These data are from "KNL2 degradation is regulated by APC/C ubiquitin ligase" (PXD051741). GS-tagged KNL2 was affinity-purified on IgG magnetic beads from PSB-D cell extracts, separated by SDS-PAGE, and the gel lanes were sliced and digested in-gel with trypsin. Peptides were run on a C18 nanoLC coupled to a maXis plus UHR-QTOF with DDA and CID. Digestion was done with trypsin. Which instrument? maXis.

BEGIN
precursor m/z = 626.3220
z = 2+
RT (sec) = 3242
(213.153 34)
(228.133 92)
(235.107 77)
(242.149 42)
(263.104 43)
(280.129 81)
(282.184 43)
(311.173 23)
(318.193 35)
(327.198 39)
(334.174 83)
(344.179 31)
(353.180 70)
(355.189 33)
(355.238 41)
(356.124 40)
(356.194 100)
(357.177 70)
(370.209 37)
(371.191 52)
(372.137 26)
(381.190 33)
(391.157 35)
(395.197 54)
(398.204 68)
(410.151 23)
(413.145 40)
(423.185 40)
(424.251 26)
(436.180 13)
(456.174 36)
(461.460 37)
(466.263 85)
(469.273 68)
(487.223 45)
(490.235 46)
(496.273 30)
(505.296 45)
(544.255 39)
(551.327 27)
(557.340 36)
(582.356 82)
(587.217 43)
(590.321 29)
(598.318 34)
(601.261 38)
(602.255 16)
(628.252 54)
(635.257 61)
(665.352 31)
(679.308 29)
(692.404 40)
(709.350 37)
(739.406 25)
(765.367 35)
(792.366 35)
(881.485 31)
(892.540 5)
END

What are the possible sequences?
VQQLLQDFFN [near certain]

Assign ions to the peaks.
b2 = 228.133; y2-NH3 = 263.104; y2 = 280.129; b3 = 356.194; LQD internal = 357.177; QQL internal = 370.209; QDF internal = 391.157; b4 = 469.273; b5 = 582.356; b6-H2O = 692.404

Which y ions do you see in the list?
y2.

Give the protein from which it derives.
Heat shock 70 kDa protein 18 (HSP70-18, Q9C7X7), residues 352 to 361 (shared; other genes: 8).

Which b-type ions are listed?
b2, b3, b4 and b5.